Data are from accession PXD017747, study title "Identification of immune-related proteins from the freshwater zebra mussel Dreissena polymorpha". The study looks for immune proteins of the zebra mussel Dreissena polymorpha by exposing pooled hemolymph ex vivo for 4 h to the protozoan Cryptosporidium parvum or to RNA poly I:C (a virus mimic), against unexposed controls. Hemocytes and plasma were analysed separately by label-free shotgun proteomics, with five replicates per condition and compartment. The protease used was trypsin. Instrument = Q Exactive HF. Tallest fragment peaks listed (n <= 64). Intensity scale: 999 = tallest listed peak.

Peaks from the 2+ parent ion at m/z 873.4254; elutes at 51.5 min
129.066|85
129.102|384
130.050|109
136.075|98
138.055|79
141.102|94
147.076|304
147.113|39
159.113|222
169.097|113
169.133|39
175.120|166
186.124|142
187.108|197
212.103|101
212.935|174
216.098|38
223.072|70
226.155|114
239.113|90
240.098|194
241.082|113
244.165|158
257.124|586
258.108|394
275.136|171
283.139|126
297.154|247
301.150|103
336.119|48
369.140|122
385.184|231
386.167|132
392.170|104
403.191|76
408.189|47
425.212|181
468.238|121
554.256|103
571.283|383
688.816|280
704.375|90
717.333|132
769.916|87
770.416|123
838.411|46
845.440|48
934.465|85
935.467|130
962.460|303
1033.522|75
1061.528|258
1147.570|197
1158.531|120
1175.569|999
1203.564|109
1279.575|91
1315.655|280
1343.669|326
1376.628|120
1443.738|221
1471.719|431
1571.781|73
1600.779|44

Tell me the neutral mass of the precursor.
Evaluating 2 × (m/z − 1.00728) gives 1744.836 Da.

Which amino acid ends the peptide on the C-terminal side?
It is glutamine (Q).

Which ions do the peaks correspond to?
b10: 1175.569
y2-18: 257.124
b13: 1471.719
y2-17: 258.108
y5: 571.283
b12: 1343.669
y1: 147.076
b8: 962.460
b9: 1061.528
int(PAQ): 297.154
y3-18: 385.184
a10: 1147.570
int(PAQQ): 425.212
y2: 275.136
y3-17: 386.167
int(NPA): 283.139
y1-17: 130.050
y5-17: 554.256
immonium Y: 136.075
b6: 704.375
y1-18: 129.066
a8: 934.465
y3: 403.191
b3: 336.119

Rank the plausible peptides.
YGDVLREEVNPAQQQ (secure, 99%)

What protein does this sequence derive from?
Uncharacterized protein (DPMN_045065, A0A9D4I114), residues 208 to 222.

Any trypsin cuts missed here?
The missed-cleavage count is 1, with no cut after R6.